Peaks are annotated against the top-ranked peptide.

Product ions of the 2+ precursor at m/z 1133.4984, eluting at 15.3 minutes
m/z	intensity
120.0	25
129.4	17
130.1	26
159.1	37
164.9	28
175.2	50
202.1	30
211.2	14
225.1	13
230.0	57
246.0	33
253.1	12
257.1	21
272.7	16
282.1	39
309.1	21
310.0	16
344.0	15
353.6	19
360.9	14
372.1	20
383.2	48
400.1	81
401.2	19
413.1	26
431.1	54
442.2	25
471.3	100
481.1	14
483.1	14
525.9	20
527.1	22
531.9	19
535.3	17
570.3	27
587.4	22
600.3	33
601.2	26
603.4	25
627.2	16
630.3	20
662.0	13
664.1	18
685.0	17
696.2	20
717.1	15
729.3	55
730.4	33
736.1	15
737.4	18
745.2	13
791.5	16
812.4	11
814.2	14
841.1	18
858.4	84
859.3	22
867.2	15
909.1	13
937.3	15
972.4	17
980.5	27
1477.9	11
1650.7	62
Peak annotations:
- immonium W, 159.1
- y1, 175.2
- a2, 202.1
- b2, 230.0
- b3, 344.0
- y3, 400.1
- y3 13C, 401.2
- b4-H2O, 413.1
- b4, 431.1
- y4, 471.3
- y5, 600.3
- y6, 729.3
- y6 13C, 730.4
- y7, 858.4
- y7 13C, 859.3
Match: NDNSWGDLETYLEEEAPQR [near certain]
Molecular formula: C96H140N26O38
Share of listed intensity explained: 41%
Cleavages seen: 9 of 18
Precursor neutral mass: 2264.982 Da
Order taken from the database: N1-D2, W5-L12, P17-Q18

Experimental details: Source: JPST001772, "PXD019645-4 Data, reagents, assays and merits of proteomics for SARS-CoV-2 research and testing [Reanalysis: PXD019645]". Digested with trypsin. Instrument for these spectra: Orbitrap Fusion Lumos. Low-resolution MS/MS; allow 0.5 m/z on fragment masses.